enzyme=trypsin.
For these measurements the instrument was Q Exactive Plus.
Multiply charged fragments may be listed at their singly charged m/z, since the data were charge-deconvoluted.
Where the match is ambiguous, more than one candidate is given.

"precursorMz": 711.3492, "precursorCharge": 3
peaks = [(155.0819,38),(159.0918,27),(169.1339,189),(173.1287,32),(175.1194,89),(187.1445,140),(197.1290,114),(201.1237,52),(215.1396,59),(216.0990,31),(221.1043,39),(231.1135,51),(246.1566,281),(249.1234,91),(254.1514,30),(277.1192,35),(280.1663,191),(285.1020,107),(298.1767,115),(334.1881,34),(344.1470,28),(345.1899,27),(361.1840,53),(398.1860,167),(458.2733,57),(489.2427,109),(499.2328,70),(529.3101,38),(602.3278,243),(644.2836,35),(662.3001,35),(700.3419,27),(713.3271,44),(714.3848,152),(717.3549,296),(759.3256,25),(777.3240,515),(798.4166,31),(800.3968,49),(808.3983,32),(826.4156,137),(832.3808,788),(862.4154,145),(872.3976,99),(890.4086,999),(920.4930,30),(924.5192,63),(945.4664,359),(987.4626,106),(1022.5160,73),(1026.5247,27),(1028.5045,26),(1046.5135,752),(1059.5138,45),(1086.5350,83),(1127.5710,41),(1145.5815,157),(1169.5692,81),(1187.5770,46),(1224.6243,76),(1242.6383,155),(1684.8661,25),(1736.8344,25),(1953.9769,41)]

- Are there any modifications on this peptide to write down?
  The answer is yes: oxidation on M1.

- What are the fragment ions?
  175.12	y1 +R
246.16	y2 +A
361.18	y3 +D
489.24	y4 +Q
602.33	y5 +I
717.35	y6 +D
832.38	y7 +D
945.47	y8 +I
1046.51	y9 +T
1145.58	y10 +V
1242.64	y11 +P
285.10	b2 +M[Oxidation]H
398.19	b3 +I
499.23	b4 +T
662.30	b5 +Y
777.32	b6 +D
890.41	b7 +L
987.46	b8 +P
1086.54	b9 +V
1187.58	b10 +T
1028.50	y9-H2O
1127.57	y10-H2O
1224.62	y11-H2O
808.40	y14-H2O++
221.10	b2-CH4SO
334.19	b3-CH4SO
644.28	b5-H2O
713.33	b6-CH4SO
826.42	b7-CH4SO
872.40	b7-H2O
1169.57	b10-H2O
862.42	a7
169.13	internal PV-CO
173.13	internal VT-CO
187.14	internal IT-CO
197.13	internal PV
201.12	internal VT
215.14	internal IT
280.17	internal PVT-H2O
298.18	internal PVT
344.15	internal IDD

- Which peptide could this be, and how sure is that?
  M[Oxidation]HITYDLPVTIDDIQDAR
Certainty: 99%